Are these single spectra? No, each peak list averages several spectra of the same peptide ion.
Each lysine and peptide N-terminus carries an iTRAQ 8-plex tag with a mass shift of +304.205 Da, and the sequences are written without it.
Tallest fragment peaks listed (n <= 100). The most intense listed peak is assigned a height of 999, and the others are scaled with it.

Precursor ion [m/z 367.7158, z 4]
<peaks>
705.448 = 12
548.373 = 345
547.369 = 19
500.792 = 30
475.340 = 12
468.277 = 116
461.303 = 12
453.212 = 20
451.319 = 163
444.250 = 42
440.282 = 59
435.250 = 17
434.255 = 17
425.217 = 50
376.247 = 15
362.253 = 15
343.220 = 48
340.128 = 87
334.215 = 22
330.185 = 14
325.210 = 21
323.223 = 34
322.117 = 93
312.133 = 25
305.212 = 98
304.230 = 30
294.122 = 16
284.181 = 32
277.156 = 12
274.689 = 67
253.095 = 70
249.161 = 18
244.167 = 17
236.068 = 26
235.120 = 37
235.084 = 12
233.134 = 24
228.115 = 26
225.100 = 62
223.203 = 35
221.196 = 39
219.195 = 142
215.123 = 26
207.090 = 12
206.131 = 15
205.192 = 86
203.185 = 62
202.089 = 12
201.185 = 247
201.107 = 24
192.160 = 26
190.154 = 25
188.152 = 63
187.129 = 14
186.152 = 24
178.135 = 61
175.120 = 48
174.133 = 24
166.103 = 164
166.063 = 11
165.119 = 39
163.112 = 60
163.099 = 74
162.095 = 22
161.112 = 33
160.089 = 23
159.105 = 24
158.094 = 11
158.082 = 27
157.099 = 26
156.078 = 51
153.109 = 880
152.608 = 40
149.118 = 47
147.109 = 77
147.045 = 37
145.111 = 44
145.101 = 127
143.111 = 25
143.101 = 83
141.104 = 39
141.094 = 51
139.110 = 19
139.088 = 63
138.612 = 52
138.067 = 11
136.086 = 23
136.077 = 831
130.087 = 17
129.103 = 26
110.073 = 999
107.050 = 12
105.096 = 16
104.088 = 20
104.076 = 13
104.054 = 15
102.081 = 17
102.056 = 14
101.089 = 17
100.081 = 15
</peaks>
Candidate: YLSDHPK (high)
Modifications: only the fixed ones
Calculated monoisotopic mass: 1466.8343 Da
Matched intensity: 43%
Cleavages seen: 5 of 6
Order not shown by the fragments: S3-D4
Peak annotations:
  110.073 H immonium
  136.077 Y immonium
  274.689 y2 2+
  305.212 whole tag
  322.117 SDH-H2O internal
  340.128 SDH internal
  343.220 y3 2+
  440.282 a1
  444.250 y5 2+
  451.319 y1
  453.212 LSDH internal
  468.277 b1
  500.792 y6 2+
  548.373 y2

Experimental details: This one is from Escherichia coli. Spectra were acquired by HCD fragmentation.